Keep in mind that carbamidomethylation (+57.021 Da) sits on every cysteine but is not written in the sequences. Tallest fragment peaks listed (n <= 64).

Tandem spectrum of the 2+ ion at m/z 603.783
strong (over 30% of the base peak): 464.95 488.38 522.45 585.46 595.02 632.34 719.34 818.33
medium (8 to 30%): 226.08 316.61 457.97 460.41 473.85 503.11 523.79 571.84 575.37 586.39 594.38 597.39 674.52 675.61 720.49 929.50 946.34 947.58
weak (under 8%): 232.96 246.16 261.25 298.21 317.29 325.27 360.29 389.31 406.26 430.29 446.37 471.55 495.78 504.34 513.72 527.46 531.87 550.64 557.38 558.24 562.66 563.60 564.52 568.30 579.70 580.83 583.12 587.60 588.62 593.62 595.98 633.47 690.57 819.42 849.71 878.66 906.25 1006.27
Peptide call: YPQVSPECAR (99%)
Mods: only the fixed ones
Elemental formula: C51H79N15O17S
Intensity explained: 64%
Cleavages seen: 7 of 9
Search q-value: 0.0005
Measured neutral mass: 1205.551 Da
Order not shown by the fragments: P6-E7, A9-R10
What each peak is: y2 = 246.16, b2 = 261.25, y5^2+ = 316.61, y6^2+ = 360.29, y3 = 406.26, a4 = 460.41, y8-18^2+ = 464.95, y8^2+ = 473.85, b4 = 488.38, y9^2+ = 522.45, b5-18 = 557.38, b5-17 = 558.24, b5 = 575.37, prec-18^2+ = 595.02, y5 = 632.34, y5 iso1 = 633.47, y6 = 719.34, y6 iso1 = 720.49, y7 = 818.33, y7 iso1 = 819.42, y8-17 = 929.50, y8 = 946.34

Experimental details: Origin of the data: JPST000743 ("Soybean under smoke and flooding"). Conditions of this sample: organism: Glycine max. Digested with trypsin. Spectra from LTQ Orbitrap. Fragment m/z values are accurate only to about 0.5.